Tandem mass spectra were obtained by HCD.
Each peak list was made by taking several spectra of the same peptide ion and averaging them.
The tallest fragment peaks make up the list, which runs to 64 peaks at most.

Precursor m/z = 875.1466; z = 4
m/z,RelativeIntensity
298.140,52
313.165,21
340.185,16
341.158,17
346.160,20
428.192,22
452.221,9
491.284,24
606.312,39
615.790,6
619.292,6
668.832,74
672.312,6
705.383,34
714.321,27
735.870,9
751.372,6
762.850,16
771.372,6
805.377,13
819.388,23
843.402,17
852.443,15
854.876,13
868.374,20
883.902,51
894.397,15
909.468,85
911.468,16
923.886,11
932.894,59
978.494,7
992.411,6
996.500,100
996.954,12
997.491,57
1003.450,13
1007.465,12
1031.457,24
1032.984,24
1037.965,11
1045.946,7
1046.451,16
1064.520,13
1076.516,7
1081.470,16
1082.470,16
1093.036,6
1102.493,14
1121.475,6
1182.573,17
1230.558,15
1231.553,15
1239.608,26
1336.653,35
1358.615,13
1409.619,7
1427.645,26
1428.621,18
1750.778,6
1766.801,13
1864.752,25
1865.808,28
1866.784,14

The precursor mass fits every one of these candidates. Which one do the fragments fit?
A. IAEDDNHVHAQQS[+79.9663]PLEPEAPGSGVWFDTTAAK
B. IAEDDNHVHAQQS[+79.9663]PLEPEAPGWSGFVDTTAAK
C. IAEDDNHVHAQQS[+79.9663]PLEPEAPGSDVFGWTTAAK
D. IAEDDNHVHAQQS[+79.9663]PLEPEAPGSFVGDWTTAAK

Option B: IAEDDNHVHAQQS[+79.9663]PLEPEAPGWSGFVDTTAAK.

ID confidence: 99%
Peak annotations: 298.14 = internal-PEA, 340.19 = internal-PLE, 341.16 = internal-PGW, 428.19 = internal-PGWS, 452.22 = internal-PEAPG, 491.28 = y5, 606.31 = y6, 615.79 = b11²⁺, 668.83 = y13²⁺, 705.38 = y7, 714.32 = b13-H3PO4²⁺, 762.85 = b14-H3PO4²⁺, 819.39 = b15-H3PO4²⁺, 852.44 = y8, 868.37 = b15²⁺, 883.90 = b16-H3PO4²⁺, 894.40 = b8, 909.47 = y9, 923.89 = b16-H2O²⁺, 932.89 = b16²⁺, 978.49 = y10-H2O, 996.50 = y10, 996.95 = b18-H3PO4²⁺, 997.49 = y10 iso1, 1003.45 = a9, 1031.46 = b9, 1045.95 = b18²⁺, 1046.45 = b18²⁺ iso1, 1081.47 = b19²⁺, 1102.49 = b10, 1121.48 = b20-NH3²⁺, 1182.57 = y11, 1230.56 = b11, 1231.55 = b11 iso1, 1239.61 = y12, 1336.65 = y13, 1358.62 = b12, 1427.65 = b13-H3PO4, 1766.80 = b16-H3PO4